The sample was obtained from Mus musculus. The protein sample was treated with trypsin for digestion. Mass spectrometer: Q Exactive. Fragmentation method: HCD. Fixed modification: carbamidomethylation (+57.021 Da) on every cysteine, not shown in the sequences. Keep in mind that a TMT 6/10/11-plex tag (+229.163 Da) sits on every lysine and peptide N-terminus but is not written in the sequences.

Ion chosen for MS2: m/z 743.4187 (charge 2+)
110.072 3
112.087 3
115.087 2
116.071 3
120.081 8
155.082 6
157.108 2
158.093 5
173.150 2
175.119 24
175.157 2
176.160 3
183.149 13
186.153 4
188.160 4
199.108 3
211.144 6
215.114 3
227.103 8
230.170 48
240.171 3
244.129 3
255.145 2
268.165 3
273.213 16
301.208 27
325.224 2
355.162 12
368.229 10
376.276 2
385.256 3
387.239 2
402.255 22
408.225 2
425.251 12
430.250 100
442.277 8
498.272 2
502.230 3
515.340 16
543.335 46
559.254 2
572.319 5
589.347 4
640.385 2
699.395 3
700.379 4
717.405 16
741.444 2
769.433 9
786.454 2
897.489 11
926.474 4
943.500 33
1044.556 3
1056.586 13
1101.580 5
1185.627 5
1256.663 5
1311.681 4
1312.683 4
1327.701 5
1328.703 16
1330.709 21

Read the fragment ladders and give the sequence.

The 2+ precursor ion, m/z 743.4187, has neutral mass 1484.823 Da.

y series, C-terminal end first, starting from the mass of water plus a proton (19.018):
y1 175.119: +156.101 = R
y3 385.256: +210.137 = a gap (could be L/I + P, in either order)
y4 442.277: +57.021 = G
y5 589.347: +147.070 = F
y6 717.405: +128.058 = Q
y8 943.500: +226.095 = a gap (could be E + P, in either order)
y9 1056.586: +113.086 = L/I
y10 1185.627: +129.041 = E
From the final y ion to the whole peptide (MH+): 300.20 = A with the terminal +229.16

b-ion ladder, read starting at the N-terminus, from a single proton (1.007):
b1 301.208: +300.201 = A with the terminal +229.16
b2 430.250: +129.042 = E
b3 543.335: +113.085 = L/I
b4 640.385: +97.050 = P
b5 769.433: +129.048 = E
b6 897.489: +128.056 = Q
b7 1044.556: +147.067 = F
b8 1101.580: +57.024 = G
Remainder from the last b ion to MH+ minus water: 366.24 = an unread stretch

Putting the steps together: AELPEQFG[gap 210.137]R. This is not a full sequence. I and L are not distinguished.

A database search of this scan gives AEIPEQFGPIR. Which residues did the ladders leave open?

210.137 Da is PI, whose residues add up to 210.137.
Whole peptide: calculated 1484.819 Da, measured 1484.823.

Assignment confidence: firm
Peak annotations: 175.119 y1 +R; 385.256 y3 +PI; 442.277 y4 +G; 589.347 y5 +F; 717.405 y6 +Q; 943.500 y8 +PE; 1056.586 y9 +I; 1185.627 y10 +E; 301.208 b1 +A; 430.250 b2 +E; 543.335 b3 +I; 640.385 b4 +P; 769.433 b5 +E; 897.489 b6 +Q; 1044.556 b7 +F; 1101.580 b8 +G; 157.108 y1-H2O; 158.093 y1-NH3; 368.229 y3-NH3; 425.251 y4-NH3; 572.319 y5-NH3; 700.379 y6-NH3; 926.474 y8-NH3; 273.213 a1; 402.255 a2; 515.340 a3; 155.082 internal GP; 183.149 internal IP-CO; 199.108 internal PE-CO; 211.144 internal IP; 227.103 internal PE; 268.165 internal GPI; 355.162 internal PEQ; 502.230 internal PEQF; 559.254 internal PEQFG; 112.087 imm. R-NH3; 120.081 imm. F; 230.170 whole tag